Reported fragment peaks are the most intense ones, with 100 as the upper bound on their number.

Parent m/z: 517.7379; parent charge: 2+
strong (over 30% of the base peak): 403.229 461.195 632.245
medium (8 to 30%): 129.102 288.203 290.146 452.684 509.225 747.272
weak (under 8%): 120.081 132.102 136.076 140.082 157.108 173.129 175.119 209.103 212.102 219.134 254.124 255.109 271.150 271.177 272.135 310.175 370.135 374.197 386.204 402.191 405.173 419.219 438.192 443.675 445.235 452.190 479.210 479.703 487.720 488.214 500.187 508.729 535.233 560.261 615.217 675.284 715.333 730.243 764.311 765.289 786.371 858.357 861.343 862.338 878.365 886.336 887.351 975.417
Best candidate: RNMDDDRL [almost certain, 99%]
Mods: none
Elemental formula: C39H67N15O16S
Calculated mass: 1033.4611 Da
Mass error: +0.1 ppm
Backbone bonds with an ion: 6 of 7
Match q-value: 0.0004
Species: Homo sapiens
Neutral mass: 1033.461 Da
Residues whose order the peaks leave open: none
Ions assigned: 132.102 y_1; 254.124 b_2-NH3; 271.150 b_2; 271.177 y_2-NH3; 272.135 DR internal; 288.203 y_2; 374.197 a_3; 386.204 y_3-NH3; 402.191 b_3; 403.229 y_3; 443.675 b_7-NH3++; 452.190 b_7++; 500.187 b_4-NH3; 508.729 precursor-H2O++; 509.225 precursor-NH3++; 615.217 b_5-NH3; 632.245 b_5; 730.243 b_6-NH3; 747.272 b_6; 861.343 y_7-NH3; 878.365 y_7

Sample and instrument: Species sampled: Homo sapiens. The sample: strain: HEK 293T; extract: chymotrypsin digest. Digestion: chymotrypsin. Mass spectrometer: Q Exactive. Fragmentation method: HCD.